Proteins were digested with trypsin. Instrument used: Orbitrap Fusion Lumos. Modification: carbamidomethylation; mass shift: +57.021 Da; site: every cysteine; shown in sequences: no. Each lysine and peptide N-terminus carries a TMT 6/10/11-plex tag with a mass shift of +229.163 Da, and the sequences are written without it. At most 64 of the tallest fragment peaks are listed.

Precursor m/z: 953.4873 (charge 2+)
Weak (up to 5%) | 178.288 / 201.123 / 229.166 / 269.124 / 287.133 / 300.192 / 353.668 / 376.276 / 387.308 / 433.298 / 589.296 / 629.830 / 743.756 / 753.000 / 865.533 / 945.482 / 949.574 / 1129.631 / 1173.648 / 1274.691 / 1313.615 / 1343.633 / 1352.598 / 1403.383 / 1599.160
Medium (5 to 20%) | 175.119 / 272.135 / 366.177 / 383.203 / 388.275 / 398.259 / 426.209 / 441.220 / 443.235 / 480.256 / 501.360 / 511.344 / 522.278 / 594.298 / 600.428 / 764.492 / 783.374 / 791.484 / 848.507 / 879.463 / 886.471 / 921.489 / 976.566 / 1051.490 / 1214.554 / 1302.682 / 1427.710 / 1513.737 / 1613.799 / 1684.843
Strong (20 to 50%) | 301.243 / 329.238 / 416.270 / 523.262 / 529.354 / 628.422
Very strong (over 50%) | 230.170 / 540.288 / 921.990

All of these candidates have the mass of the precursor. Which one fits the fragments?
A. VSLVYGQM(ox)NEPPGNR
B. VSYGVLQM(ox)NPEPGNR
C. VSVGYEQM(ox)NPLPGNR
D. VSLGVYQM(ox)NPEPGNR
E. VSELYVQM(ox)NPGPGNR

Select A (VSLVYGQM(ox)NEPPGNR). A count of matched b and y ions gives 11 for A, 7 for B, 4 for C, 8 for D and 4 for E.

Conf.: 99%
Assigned peaks:
mz,ion
175.12,y1+
443.24,y4+
540.29,y5+
783.37,y7+
329.24,b1+
416.27,b2+
529.35,b3+
628.42,b4+
791.48,b5+
848.51,b6+
976.57,b7+
272.14,y2-NH3+
426.21,y4-NH3+
523.26,y5-NH3+
1051.49,y10-CH4SO+
1214.55,y11-CH4SO+
1313.62,y12-CH4SO+
1513.74,y14-CH4SO+
398.26,b2-H2O+
511.34,b3-H2O+
1173.65,b9-CH4SO+
1302.68,b10-CH4SO+
301.24,a1+
388.28,a2+
501.36,a3+
600.43,a4+
921.49,precursor-CH4SO++
201.12,int(SL)
269.12,int(PGN)
300.19,int(SLV)
366.18,int(PPGN)
230.17,cleaved tag